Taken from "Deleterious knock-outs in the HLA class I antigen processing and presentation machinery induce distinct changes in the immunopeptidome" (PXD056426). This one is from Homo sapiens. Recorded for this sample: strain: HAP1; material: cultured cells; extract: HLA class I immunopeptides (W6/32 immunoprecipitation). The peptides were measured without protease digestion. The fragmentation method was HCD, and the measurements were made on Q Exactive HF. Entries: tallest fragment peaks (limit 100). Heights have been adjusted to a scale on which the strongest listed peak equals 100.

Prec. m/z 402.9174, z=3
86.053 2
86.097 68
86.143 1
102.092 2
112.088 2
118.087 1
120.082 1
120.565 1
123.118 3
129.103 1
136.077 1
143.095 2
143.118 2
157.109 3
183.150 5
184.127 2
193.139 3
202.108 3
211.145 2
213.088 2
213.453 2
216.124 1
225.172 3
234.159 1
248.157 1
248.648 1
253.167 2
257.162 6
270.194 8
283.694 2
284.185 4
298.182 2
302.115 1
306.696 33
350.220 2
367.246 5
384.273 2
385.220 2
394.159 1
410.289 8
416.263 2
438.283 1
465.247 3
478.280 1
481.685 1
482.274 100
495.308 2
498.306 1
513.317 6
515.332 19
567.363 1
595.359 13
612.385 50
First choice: RLPDIPLRQV
Est. probability: 99%
Chemical formula: C54H95N17O14; Mass error: +4.9 ppm; Bonds covered: 6 of 9; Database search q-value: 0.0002; Protein: Integrator complex subunit 8 (INTS8, Q75QN2); Taxon: Homo sapiens
Ion assignments: 86.097 is immonium L/I, 112.088 is immonium R-NH3, 118.087 is y1, 183.150 is int. LP-CO, 184.127 is b3^2, 211.145 is int. LP, 213.088 is int. PD, 253.167 is b2-NH3, 270.194 is b2, 298.182 is b5^2, 306.696 is y5^2, 350.220 is b3-NH3, 367.246 is b3, 385.220 is y3-NH3, 465.247 is b4-NH3, 482.274 is b4, 495.308 is int. PLRQ, 498.306 is y4-NH3, 515.332 is y4, 567.363 is a5, 595.359 is b5, 612.385 is y5